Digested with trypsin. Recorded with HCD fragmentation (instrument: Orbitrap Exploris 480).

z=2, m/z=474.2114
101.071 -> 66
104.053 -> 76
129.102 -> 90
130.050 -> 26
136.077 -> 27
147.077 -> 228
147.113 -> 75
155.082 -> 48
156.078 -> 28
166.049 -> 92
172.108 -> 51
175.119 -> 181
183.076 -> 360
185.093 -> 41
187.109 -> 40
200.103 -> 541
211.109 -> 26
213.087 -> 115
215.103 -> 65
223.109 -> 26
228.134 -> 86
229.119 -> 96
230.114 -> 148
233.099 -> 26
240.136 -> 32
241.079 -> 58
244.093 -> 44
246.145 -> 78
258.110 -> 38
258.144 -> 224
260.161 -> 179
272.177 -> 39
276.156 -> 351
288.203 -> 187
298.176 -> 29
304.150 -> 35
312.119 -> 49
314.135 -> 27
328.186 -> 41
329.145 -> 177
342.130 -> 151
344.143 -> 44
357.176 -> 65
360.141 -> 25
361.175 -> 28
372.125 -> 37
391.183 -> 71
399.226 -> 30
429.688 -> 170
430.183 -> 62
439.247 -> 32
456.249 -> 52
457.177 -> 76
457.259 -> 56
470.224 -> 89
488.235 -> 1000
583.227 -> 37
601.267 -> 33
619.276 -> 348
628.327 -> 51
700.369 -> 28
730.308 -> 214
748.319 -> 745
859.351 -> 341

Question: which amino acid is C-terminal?
Lysine (K).

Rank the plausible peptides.
AQEMPDEK
Chance of being right: 0.99

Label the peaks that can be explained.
[(488.235, "y4"), (748.319, "y6"), (200.103, "b2"), (183.076, "b2-NH3"), (276.156, "y2"), (619.276, "y5"), (859.351, "y7-NH3"), (258.144, "y2-H2O"), (730.308, "y6-H2O"), (329.145, "b3"), (429.688, "y7-H2O++"), (342.130, "PDE internal"), (230.114, "QE-CO internal"), (213.087, "PD internal"), (129.102, "y1-H2O"), (470.224, "y4-H2O"), (104.053, "imm(M)"), (147.113, "y1"), (391.183, "y3"), (101.071, "imm(Q)"), (430.183, "y7-NH3++"), (172.108, "a2"), (312.119, "b3-NH3"), (185.093, "PD-CO internal"), (258.110, "QE internal"), (601.267, "y5-H2O")]